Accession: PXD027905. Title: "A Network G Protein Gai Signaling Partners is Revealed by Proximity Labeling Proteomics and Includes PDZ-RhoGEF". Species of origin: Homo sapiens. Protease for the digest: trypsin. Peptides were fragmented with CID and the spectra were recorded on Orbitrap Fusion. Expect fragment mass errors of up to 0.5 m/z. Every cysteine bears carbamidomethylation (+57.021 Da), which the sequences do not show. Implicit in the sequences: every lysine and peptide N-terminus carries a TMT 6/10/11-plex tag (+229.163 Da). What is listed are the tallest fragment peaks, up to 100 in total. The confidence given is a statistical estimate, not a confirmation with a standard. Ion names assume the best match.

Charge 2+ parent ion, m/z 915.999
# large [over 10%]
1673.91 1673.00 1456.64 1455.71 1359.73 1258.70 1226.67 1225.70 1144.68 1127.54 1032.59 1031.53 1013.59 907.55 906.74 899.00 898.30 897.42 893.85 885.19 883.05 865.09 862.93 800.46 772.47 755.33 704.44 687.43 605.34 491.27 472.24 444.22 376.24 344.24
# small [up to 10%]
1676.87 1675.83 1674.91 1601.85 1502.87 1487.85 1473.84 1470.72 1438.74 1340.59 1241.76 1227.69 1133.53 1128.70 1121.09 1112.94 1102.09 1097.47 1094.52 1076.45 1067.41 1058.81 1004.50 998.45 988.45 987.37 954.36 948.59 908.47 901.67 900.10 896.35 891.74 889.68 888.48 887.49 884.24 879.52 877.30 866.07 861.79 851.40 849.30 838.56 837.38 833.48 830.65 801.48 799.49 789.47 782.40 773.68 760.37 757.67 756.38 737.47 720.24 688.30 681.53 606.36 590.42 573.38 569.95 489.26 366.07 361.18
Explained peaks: y1+ +K (376.24), y2+ +D (491.27), y3+ +V (590.42), y4+ +N (704.44), y5+ +E (833.48), y7+ +PT (1031.53), y8+ +L (1144.68), y9+ +N (1258.70), y10+ +T (1359.73), y11+ +Q (1487.85), b1+ +N (344.24), b2+ +Q (472.24), b4+ +TN (687.43), b5+ +L (800.46), b6+ +P (897.42), b7+ +T (998.45), b8+ +E (1127.54), b10+ +NV (1340.59), b11+ +D (1455.71), y7-H2O+ (1013.59), y11-NH3+ (1470.72), b5-H2O+ (782.40), b6-H2O+ (879.52), b11-NH3+ (1438.74), a2+ (444.22), a5+ (772.47), parent-H2O++ (906.74), b4+ 13C (688.30), b5+ 13C (801.48), y7+ 13C (1032.59), b8+ 13C (1128.70), b11+ 13C (1456.64)
Suggested sequence: NQTNLPTENVDK, 0.99
Chemical formula: C72[13C]8H133N19[15N]2O27
Calculated mass: 1829.9889 Da
Bond coverage: 11 of 11
Organism: Homo sapiens
Neutral mass: 1829.983 Da
Residues the ladder does not order: none